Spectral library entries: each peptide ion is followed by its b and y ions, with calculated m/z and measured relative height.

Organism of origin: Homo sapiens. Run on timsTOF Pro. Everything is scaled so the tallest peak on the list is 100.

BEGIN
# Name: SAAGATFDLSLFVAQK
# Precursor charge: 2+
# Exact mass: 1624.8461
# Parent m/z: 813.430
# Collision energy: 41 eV
  m_z=275.171, i=70.0, assignment=y2
  m_z=346.208, i=100.0, assignment=y3
  m_z=358.172, i=65.8, assignment=b5
  m_z=445.277, i=80.0, assignment=y4
  m_z=592.345, i=79.2, assignment=y5
  m_z=606.288, i=83.3, assignment=b7
  m_z=705.429, i=59.2, assignment=y6
  m_z=721.315, i=35.8, assignment=b8
  m_z=792.461, i=88.3, assignment=y7
  m_z=905.545, i=57.5, assignment=y8
  m_z=1020.572, i=84.2, assignment=y9
  m_z=1167.641, i=41.7, assignment=y10
  m_z=1268.688, i=39.2, assignment=y11
  m_z=1467.784, i=7.5, assignment=y14
END

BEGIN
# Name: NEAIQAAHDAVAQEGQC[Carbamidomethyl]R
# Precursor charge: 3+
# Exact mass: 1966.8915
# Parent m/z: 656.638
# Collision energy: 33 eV
  m_z=244.093, i=36.3, assignment=b2
  m_z=475.720, i=19.0, assignment=b9++
  m_z=511.239, i=23.8, assignment=b10++
  m_z=520.230, i=35.9, assignment=y4
  m_z=560.773, i=34.3, assignment=b11++
  m_z=635.783, i=41.5, assignment=y11++
  m_z=649.272, i=56.8, assignment=y5
  m_z=706.820, i=37.9, assignment=y13++
  m_z=770.850, i=40.7, assignment=y14++
  m_z=777.331, i=50.0, assignment=y6
  m_z=827.392, i=25.8, assignment=y15++
  m_z=848.368, i=100.0, assignment=y7
  m_z=862.910, i=30.2, assignment=y16++
  m_z=927.432, i=12.9, assignment=y17++
  m_z=947.436, i=35.5, assignment=y8
  m_z=1018.473, i=30.2, assignment=y9
  m_z=1021.470, i=21.4, assignment=b10
  m_z=1120.538, i=16.1, assignment=b11
  m_z=1133.500, i=29.8, assignment=y10
  m_z=1270.559, i=33.5, assignment=y11
END

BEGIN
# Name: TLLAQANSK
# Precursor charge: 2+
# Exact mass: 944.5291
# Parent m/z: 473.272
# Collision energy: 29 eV
  m_z=215.139, i=48.9, assignment=b2
  m_z=234.145, i=44.8, assignment=y2
  m_z=348.188, i=44.0, assignment=y3
  m_z=419.225, i=29.1, assignment=y4
  m_z=527.319, i=48.9, assignment=b5
  m_z=547.283, i=48.9, assignment=y5
  m_z=618.321, i=100.0, assignment=y6
  m_z=731.405, i=38.1, assignment=y7
END

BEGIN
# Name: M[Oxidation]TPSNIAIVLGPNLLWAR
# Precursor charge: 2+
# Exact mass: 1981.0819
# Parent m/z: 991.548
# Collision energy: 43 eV
  m_z=433.175, i=74.0, assignment=b4
  m_z=547.218, i=67.2, assignment=b5
  m_z=660.302, i=39.7, assignment=b6
  m_z=731.339, i=100.0, assignment=b7
  m_z=844.423, i=42.0, assignment=b8
  m_z=869.499, i=47.3, assignment=y7
  m_z=926.521, i=84.7, assignment=y8
  m_z=1039.605, i=77.1, assignment=y9
  m_z=1056.576, i=71.0, assignment=b10
  m_z=1138.673, i=61.8, assignment=y10
  m_z=1210.650, i=24.4, assignment=b12
  m_z=1251.757, i=32.8, assignment=y11
  m_z=1322.794, i=31.3, assignment=y12
END

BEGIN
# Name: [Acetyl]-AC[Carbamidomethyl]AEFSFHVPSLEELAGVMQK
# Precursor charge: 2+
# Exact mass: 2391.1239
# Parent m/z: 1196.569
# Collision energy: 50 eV
  m_z=474.165, i=100.0, assignment=b4
  m_z=621.234, i=60.8, assignment=b5
  m_z=875.466, i=11.3, assignment=y8
  m_z=992.393, i=52.6, assignment=b8
  m_z=1091.462, i=99.0, assignment=b9
  m_z=1301.677, i=26.8, assignment=y12
END

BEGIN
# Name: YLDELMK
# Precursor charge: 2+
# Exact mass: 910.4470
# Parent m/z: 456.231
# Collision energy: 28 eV
  m_z=277.155, i=14.3, assignment=b2
  m_z=278.153, i=19.2, assignment=y2
  m_z=391.237, i=14.2, assignment=y3
  m_z=392.182, i=12.7, assignment=b3
  m_z=520.280, i=22.6, assignment=y4
  m_z=521.224, i=22.0, assignment=b4
  m_z=634.308, i=14.5, assignment=b5
  m_z=635.307, i=87.8, assignment=y5
  m_z=748.391, i=100.0, assignment=y6
END

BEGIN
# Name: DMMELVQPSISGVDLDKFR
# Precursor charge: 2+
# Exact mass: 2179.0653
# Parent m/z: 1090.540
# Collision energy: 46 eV
  m_z=450.282, i=61.6, assignment=y3
  m_z=507.158, i=63.2, assignment=b4
  m_z=620.242, i=37.6, assignment=b5
  m_z=678.393, i=100.0, assignment=y5
  m_z=719.310, i=76.8, assignment=b6
  m_z=793.420, i=67.2, assignment=y6
  m_z=847.369, i=36.8, assignment=b7
  m_z=892.489, i=45.6, assignment=y7
  m_z=1231.570, i=49.6, assignment=b11
  m_z=1333.711, i=24.8, assignment=y12
  m_z=1387.660, i=48.0, assignment=b13
END

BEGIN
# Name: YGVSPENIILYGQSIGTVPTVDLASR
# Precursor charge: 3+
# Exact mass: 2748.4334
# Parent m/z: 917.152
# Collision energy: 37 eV
  m_z=407.193, i=22.4, assignment=b4
  m_z=446.272, i=25.1, assignment=y4
  m_z=558.306, i=62.0, assignment=y11++
  m_z=561.299, i=45.2, assignment=y5
  m_z=633.288, i=21.2, assignment=b6
  m_z=660.367, i=40.2, assignment=y6
  m_z=750.904, i=72.6, assignment=y15++
  m_z=761.415, i=54.2, assignment=y7
  m_z=832.436, i=50.3, assignment=y16++
  m_z=858.468, i=52.0, assignment=y8
  m_z=860.415, i=23.5, assignment=b8
  m_z=888.978, i=41.3, assignment=y17++
  m_z=957.536, i=100.0, assignment=y9
  m_z=973.499, i=5.0, assignment=b9
  m_z=1058.584, i=48.6, assignment=y10
  m_z=1086.583, i=32.4, assignment=b10
  m_z=1115.605, i=19.0, assignment=y11
  m_z=1228.690, i=27.9, assignment=y12
  m_z=1249.646, i=30.7, assignment=b11
  m_z=1265.182, i=43.6, assignment=y24++
END